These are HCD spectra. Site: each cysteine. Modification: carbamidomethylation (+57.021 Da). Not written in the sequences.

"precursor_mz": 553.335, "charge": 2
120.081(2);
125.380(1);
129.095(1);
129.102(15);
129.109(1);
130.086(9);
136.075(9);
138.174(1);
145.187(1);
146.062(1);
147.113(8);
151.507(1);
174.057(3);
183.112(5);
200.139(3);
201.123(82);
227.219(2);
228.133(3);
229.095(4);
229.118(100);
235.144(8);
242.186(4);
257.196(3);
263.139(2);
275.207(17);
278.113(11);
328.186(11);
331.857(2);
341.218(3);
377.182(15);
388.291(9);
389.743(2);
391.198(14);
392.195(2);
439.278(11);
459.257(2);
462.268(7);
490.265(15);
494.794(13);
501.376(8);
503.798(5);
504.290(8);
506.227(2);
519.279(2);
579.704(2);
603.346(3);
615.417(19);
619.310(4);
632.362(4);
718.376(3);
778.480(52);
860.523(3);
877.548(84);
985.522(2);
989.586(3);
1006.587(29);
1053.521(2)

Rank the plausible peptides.
VEVYNIIKK
Confidence: 0.99
Competing matches: none in contention

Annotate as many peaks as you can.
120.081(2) none;
125.380(1) none;
129.095(1) none;
129.102(15) y1-H2O;
129.109(1) none;
130.086(9) y1-NH3;
136.075(9) Y immonium;
138.174(1) none;
145.187(1) none;
146.062(1) none;
147.113(8) y1;
151.507(1) none;
174.057(3) none;
183.112(5) none;
200.139(3) internal-NI-CO;
201.123(82) a2;
227.219(2) none;
228.133(3) internal-NI;
229.095(4) none;
229.118(100) b2;
235.144(8) internal-VY-CO;
242.186(4) internal-IK;
257.196(3) y2-H2O;
263.139(2) internal-VY;
275.207(17) y2;
278.113(11) internal-YN;
328.186(11) b3;
331.857(2) none;
341.218(3) internal-NII;
377.182(15) internal-VYN;
388.291(9) y3;
389.743(2) y6 2+;
391.198(14) internal-YNI;
392.195(2) none;
439.278(11) y7 2+;
459.257(2) none;
462.268(7) none;
490.265(15) internal-VYNI;
494.794(13) y8-H2O 2+;
501.376(8) y4;
503.798(5) y8 2+;
504.290(8) none;
506.227(2) internal-EVYN;
519.279(2) none;
579.704(2) none;
603.346(3) none;
615.417(19) y5;
619.310(4) none;
632.362(4) none;
718.376(3) b6;
778.480(52) y6;
860.523(3) y7-NH3;
877.548(84) y7;
985.522(2) none;
989.586(3) none;
1006.587(29) y8;
1053.521(2) none

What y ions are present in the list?
y1, y2, y3, y4, y5, y6, y7 and y8.

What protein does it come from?
Serine hydroxymethyltransferase, cytosolic (SHMT1, P34896), residues 31 to 39.